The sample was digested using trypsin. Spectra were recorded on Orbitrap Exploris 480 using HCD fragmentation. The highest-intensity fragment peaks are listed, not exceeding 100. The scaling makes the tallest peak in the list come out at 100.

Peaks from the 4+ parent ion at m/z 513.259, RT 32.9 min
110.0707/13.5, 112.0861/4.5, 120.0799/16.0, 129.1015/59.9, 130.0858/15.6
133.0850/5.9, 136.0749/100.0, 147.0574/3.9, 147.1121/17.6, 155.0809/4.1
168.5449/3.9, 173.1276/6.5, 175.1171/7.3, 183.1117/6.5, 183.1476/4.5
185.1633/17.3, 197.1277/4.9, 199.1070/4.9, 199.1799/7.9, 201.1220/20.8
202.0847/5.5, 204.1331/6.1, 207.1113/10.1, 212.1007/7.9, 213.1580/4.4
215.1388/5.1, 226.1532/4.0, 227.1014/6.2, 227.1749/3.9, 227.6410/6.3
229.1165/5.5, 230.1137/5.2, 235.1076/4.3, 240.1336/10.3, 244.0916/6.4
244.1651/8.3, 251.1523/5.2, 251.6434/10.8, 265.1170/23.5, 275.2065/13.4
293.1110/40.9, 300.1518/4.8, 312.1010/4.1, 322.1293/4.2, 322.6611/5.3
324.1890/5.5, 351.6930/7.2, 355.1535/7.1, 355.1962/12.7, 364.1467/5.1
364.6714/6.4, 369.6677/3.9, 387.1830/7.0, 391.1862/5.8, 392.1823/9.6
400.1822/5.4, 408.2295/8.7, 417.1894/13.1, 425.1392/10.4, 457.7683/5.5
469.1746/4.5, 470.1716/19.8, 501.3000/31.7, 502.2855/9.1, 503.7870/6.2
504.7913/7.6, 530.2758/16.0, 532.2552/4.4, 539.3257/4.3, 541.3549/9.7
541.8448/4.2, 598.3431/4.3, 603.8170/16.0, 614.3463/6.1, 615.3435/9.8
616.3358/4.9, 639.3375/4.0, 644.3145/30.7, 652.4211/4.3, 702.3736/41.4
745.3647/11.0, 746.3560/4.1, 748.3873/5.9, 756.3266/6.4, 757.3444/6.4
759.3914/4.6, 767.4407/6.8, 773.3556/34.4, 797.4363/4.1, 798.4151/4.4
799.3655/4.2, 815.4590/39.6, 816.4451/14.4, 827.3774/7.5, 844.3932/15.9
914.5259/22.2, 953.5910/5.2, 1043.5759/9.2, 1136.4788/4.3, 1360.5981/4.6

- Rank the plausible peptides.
  MREINEAYEVLSNPEKK
Probability correct: 0.99

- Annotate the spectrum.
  [(147.1121, "y1+"), (275.2065, "y2+"), (501.3000, "y4+"), (251.1523, "y4++"), (615.3435, "y5+"), (702.3736, "y6+"), (351.6930, "y6++"), (815.4590, "y7+"), (408.2295, "y7++"), (914.5259, "y8+"), (457.7683, "y8++"), (1043.5759, "y9+"), (603.8170, "y10++"), (639.3375, "y11++"), (417.1894, "b3+"), (530.2758, "b4+"), (644.3145, "b5+"), (322.6611, "b5++"), (773.3556, "b6+"), (387.1830, "b6++"), (844.3932, "b7+"), (129.1015, "y1-H2O+"), (130.0858, "y1-NH3+"), (756.3266, "b6-NH3+"), (745.3647, "a6+"), (173.1276, "LS-CO internal"), (183.1117, "LS-H2O internal"), (185.1633, "VL-CO internal"), (199.1070, "PE-CO internal"), (201.1220, "LS internal"), (207.1113, "AY-CO internal"), (212.1007, "NP internal"), (213.1580, "VL internal"), (227.1014, "PE internal"), (229.1165, "EV internal"), (235.1076, "AY internal"), (244.0916, "NE internal"), (265.1170, "YE-CO internal"), (293.1110, "YE internal"), (355.1962, "PEK internal"), (364.1467, "EAY internal"), (392.1823, "YEV internal"), (112.0861, "immonium R-NH3"), (136.0749, "immonium Y")]